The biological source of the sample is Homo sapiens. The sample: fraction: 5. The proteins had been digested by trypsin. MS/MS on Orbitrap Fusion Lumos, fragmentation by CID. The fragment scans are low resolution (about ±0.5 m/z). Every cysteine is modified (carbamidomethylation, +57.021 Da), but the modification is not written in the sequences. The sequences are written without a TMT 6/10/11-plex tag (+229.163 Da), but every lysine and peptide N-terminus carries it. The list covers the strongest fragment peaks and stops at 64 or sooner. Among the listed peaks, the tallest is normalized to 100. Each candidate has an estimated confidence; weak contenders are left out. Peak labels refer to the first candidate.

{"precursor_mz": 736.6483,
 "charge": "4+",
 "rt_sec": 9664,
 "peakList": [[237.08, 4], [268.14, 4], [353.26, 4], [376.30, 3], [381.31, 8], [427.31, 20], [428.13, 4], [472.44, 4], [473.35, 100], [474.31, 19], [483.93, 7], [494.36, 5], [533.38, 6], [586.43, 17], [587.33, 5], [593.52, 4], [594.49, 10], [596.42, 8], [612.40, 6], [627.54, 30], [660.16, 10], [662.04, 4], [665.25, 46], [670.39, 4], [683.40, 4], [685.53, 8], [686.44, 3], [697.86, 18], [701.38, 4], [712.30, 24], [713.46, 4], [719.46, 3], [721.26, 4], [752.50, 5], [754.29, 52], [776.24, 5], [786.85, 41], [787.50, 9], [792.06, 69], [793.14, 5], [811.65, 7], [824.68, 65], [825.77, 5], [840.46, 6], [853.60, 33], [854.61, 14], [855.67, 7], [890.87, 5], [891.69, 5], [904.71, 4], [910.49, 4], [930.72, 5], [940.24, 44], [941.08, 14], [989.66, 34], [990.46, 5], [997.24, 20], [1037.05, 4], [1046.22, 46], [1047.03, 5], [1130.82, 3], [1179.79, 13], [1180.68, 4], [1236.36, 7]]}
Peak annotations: y1 +K = 376.30, y2 +P = 473.35, y3 +I = 586.43, y4 +V = 685.53, y6 +PA = 853.60, y6^2 = 427.31, y7^2 +L = 483.93, y8^2 +V = 533.38, y11^2 +EQA = 697.86, y12^2 +L = 754.29, y13^2 +D = 811.65, b4 = 612.40, b5 +A = 683.40, b9^2 = 596.42, b11^2 +MD = 719.46, b13^2 +LE = 840.46, b15^2 +QA = 940.24, b16^2 +V = 989.66, b17^2 +L = 1046.22, b20^2 +PAV = 1179.79, b4-18 = 594.49, b6-98 = 752.50, b11-98^2 = 670.39, b15-98^2 = 890.87, b17-98^2 = 997.24, prec-98^4 = 712.30, y2 iso1 = 474.31, y3 iso1 = 587.33, y4 iso1 = 686.44, y6 iso1 = 854.61
Assignment: EGPVAS[Phospho]PPFMDLEQAVLPAVIPK
Confidence: 0.99
Chemical formula: C127[13C]8H218N27[15N]2O39PS
Calculated monoisotopic mass: 2942.5634 Da
Mass error: +0.2 ppm
Intensity explained: 58%
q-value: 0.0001
Neutral mass: 2942.564 Da